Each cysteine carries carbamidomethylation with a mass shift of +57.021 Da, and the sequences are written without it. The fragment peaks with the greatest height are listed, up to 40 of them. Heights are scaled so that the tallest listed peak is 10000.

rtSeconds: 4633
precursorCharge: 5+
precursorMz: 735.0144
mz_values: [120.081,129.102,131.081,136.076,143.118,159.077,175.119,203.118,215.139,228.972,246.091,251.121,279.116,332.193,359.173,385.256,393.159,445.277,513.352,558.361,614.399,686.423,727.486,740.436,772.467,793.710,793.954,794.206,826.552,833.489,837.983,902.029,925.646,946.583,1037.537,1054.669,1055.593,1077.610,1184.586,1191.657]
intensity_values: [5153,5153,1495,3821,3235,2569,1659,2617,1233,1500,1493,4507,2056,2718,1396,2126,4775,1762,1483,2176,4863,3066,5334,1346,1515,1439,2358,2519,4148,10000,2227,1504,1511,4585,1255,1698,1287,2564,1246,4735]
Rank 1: TGNNLDVMVDRAIAIATLKMGIYGVEVVITKPLR - probable
PTMs: none; Chemical formula: C163H280N44O47S2; Calculated mass: 3670.0314 Da; Error: +1.1 ppm; Bonds covered: 11 of 33; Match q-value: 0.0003; Precursor neutral mass: 3670.036 Da; Order taken from the database: T1-G2, N3-L18, G21-V25, E26-V27, P32-L33
Peak labels: a2 131.081 | Imm-Y 136.076 | b2 159.077 | y1 175.119 | y3 385.256 | y4 513.352 | y5 614.399 | y6 727.486 | y14 2+ 772.467 | y7 826.552 | y15 2+ 837.983 | y16 2+ 902.029 | y9 1054.669

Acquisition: Sample conditions: organism: Metallosphaera javensis; material: whole cells; treatment: none (host monoculture). The proteins had been digested by trypsin. Recorded with HCD fragmentation (instrument: Orbitrap Exploris 480).